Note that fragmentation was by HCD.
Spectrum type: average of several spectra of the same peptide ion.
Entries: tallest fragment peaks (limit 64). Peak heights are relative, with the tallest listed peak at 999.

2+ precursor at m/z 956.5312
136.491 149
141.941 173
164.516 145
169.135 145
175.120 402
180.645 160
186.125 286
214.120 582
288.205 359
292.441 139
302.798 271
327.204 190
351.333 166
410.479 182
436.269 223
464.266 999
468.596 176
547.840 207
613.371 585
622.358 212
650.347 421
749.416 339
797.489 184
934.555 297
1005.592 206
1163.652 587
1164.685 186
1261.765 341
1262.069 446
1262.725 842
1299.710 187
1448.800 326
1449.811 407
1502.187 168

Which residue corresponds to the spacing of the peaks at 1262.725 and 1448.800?
gap=186.075; residue=tryptophan (W); residue mass=186.079

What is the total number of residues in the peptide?
Peptide length = 17 residues.

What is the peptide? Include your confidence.
  [+57.0215]-GVIHWVSAAHALPVEIR [near certain]

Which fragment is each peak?
* 175.120 = y1
* 186.125 = a2
* 214.120 = b2
* 288.205 = y2
* 327.204 = b3
* 436.269 = a4
* 464.266 = b4
* 613.371 = y5
* 622.358 = a5
* 650.347 = b5
* 749.416 = b6
* 797.489 = y7
* 934.555 = y8
* 1005.592 = y9
* 1163.652 = y11
* 1262.725 = y12
* 1299.710 = b12
* 1448.800 = y13
* 1449.811 = y13 13C

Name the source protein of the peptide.
Glutamine--tRNA ligase (glnS, P00962), residues 455 to 471.